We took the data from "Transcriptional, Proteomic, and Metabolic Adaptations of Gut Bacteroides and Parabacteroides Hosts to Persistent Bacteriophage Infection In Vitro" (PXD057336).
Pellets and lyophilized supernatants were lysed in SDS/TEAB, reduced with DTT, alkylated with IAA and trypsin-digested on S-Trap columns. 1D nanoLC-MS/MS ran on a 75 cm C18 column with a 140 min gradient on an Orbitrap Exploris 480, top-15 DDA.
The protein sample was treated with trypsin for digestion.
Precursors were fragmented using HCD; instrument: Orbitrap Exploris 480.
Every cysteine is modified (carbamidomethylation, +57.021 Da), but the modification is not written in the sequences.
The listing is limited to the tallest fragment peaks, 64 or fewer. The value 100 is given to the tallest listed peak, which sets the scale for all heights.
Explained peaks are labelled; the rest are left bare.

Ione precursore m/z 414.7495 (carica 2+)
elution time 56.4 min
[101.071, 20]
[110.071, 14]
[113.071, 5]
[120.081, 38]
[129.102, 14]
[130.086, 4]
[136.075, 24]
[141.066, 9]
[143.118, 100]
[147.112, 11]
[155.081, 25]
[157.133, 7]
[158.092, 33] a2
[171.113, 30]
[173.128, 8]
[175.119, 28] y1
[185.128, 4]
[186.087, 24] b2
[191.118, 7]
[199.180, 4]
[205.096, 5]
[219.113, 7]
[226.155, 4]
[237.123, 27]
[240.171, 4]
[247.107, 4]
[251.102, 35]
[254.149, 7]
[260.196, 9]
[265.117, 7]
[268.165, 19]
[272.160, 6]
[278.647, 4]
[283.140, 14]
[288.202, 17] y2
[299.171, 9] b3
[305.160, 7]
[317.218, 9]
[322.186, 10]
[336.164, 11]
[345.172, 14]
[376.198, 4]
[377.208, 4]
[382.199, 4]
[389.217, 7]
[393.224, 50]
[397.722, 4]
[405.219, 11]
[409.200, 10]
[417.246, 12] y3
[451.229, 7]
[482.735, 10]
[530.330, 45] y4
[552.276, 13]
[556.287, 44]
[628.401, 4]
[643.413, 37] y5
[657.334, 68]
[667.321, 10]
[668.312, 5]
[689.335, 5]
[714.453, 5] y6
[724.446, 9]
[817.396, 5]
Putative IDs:
1. NAILEIR: likely, 70%
2. NAIIELR: unlikely, 25%
Leucine and isoleucine cannot be told apart here.
Precursor neutral mass: 827.484 Da
Likely also present: DYFGAHTFER, charge 3, m/z 414.86; its peaks: y3 451.229, y4 552.276, y5 689.335, y7 817.396